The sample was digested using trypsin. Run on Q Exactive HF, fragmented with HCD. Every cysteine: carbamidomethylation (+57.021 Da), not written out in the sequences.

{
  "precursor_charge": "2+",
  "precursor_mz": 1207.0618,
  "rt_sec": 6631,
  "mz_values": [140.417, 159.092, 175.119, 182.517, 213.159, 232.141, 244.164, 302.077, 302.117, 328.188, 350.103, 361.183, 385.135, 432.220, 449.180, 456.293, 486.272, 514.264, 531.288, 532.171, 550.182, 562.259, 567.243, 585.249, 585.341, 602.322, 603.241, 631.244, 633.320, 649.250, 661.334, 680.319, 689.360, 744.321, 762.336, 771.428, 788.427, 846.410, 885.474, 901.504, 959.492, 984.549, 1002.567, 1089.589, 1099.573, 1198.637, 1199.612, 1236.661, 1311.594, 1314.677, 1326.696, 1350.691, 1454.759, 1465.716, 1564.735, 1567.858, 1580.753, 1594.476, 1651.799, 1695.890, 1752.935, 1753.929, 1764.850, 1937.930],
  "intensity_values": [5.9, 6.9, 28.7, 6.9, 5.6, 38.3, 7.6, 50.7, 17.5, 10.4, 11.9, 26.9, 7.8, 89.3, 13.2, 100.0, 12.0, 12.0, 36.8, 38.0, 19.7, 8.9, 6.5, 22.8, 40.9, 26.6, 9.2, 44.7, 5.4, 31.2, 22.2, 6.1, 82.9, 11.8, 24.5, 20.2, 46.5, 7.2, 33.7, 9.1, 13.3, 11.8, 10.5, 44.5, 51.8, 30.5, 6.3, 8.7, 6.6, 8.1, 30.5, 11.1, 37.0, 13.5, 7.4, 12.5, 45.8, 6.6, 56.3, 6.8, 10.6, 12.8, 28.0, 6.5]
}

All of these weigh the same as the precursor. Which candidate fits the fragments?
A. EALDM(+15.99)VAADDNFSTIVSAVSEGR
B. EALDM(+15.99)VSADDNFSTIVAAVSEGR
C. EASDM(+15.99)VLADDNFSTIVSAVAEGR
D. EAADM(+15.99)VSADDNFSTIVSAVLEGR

Best fit: C

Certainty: 99%
Matched peaks:
175.119,y1
213.159,internal-VL
232.141,y2
350.103,internal-SDM(+15.99)
361.183,y3
385.135,b4-H2O
432.220,y4
514.264,y5-NH3
531.288,y5
532.171,b5-H2O
550.182,b5
585.249,b6-CH4SO
602.322,y6
631.244,b6-H2O
649.250,b6
689.360,y7
744.321,b7-H2O
762.336,b7
788.427,y8
901.504,y9
984.549,y10-H2O
1002.567,y10
1089.589,y11
1236.661,y12
1350.691,y13
1465.716,y14
1580.753,y15
1651.799,y16